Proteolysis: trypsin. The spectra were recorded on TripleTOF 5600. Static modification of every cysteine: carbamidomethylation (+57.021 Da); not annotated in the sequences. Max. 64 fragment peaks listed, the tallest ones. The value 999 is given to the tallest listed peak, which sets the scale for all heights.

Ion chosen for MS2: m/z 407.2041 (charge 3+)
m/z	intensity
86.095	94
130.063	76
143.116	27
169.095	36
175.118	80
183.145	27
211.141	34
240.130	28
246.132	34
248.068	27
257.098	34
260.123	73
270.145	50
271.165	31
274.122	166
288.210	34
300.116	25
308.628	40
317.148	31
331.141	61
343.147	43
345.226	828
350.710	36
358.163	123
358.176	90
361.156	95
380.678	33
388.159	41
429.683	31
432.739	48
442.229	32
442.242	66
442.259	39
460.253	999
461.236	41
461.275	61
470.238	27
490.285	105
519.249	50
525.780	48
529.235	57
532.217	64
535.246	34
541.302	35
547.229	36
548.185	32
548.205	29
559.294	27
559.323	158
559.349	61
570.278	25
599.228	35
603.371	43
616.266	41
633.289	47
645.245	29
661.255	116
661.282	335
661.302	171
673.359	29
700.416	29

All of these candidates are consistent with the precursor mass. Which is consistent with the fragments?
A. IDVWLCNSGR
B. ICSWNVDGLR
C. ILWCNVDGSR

Option B, ICSWNVDGLR.

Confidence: 0.99
Ion assignments: 460.253 is y4, 345.226 is y3, 661.282 is b5, 274.122 is b2, 559.323 is y5, 361.156 is b3, 86.095 is imm. L/I, 175.118 is y1, 442.242 is y4-H2O, 343.147 is b3-H2O, 547.229 is b4, 673.359 is y6